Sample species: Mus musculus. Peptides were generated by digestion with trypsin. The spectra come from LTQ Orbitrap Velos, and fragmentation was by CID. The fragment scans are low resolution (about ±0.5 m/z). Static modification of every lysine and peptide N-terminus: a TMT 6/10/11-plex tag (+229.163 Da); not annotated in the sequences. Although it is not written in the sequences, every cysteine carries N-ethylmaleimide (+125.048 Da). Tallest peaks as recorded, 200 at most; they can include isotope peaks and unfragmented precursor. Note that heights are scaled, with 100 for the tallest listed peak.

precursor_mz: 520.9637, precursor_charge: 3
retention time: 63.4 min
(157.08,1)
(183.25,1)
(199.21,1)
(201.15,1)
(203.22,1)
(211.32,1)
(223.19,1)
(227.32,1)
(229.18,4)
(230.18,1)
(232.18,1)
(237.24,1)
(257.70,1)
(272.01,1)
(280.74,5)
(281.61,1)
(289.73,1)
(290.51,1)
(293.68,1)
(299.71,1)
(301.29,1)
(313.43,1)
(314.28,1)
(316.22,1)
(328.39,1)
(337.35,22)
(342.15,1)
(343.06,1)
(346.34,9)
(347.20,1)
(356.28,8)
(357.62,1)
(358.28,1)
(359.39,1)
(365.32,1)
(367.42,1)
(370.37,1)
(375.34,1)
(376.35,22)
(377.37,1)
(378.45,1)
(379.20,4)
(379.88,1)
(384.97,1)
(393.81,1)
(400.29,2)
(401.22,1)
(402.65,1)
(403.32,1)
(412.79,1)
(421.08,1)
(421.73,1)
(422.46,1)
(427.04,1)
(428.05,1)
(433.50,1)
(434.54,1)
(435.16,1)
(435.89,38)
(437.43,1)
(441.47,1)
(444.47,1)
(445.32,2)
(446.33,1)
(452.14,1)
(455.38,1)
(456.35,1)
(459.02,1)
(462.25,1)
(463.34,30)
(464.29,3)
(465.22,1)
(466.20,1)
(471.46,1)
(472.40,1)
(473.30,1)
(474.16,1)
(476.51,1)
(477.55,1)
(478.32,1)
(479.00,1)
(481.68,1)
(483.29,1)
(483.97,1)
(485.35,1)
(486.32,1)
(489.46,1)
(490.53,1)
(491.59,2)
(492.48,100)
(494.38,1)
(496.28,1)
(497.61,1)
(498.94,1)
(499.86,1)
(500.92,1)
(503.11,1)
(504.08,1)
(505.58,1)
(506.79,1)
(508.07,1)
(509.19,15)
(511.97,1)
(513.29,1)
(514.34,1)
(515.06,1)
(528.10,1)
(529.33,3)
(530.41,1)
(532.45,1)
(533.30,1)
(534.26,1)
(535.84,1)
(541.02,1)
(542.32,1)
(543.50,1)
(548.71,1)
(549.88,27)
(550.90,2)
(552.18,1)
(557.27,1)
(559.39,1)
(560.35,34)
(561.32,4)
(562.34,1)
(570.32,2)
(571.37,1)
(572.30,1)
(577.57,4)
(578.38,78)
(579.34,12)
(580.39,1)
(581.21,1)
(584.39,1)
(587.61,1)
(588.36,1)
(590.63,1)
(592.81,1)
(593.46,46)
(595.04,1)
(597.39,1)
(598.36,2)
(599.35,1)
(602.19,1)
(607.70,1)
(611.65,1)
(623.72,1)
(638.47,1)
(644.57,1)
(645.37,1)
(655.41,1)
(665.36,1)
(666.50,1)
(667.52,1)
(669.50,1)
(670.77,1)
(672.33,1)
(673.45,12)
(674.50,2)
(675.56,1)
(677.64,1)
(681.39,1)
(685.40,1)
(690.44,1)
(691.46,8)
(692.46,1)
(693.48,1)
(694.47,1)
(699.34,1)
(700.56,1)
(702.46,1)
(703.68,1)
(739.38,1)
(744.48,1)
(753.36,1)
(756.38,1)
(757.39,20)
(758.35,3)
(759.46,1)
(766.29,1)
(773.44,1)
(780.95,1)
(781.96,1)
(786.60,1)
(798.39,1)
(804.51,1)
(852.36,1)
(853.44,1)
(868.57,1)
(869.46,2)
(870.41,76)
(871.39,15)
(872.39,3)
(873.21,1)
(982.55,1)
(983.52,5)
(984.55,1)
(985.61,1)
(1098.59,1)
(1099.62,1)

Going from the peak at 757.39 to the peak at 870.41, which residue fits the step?
Here the gap is 113.02, a match for leucine or isoleucine (L/I) with its residue mass of 113.08.

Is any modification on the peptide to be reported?
No, none to report.

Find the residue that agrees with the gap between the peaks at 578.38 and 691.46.
Peak-to-peak difference 113.08; matches leucine or isoleucine (L/I), residue mass 113.08.

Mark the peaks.
y1 at 376.35, y2 at 463.34, y3 at 578.38, y4 at 691.46, y4^2 at 346.34, b3 at 529.33, b4 at 757.39, b4^2 at 379.20, b5 at 870.41, b5^2 at 435.89, b6 at 983.52, b6^2 at 492.48, b7^2 at 549.88, b8^2 at 593.46, y2-H2O at 445.32, y3-H2O at 560.35, y4-H2O at 673.45, y4-H2O^2 at 337.35, y1 isotope at 377.37, y2-H2O isotope at 446.33, y2 isotope at 464.29, b3 isotope at 530.41, y3 isotope at 579.34, y4-H2O isotope at 674.50, y4 isotope at 692.46, b4 isotope at 758.35, b5 isotope at 871.39, b6 isotope at 984.55

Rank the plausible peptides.
1) AVECLLDSK	confident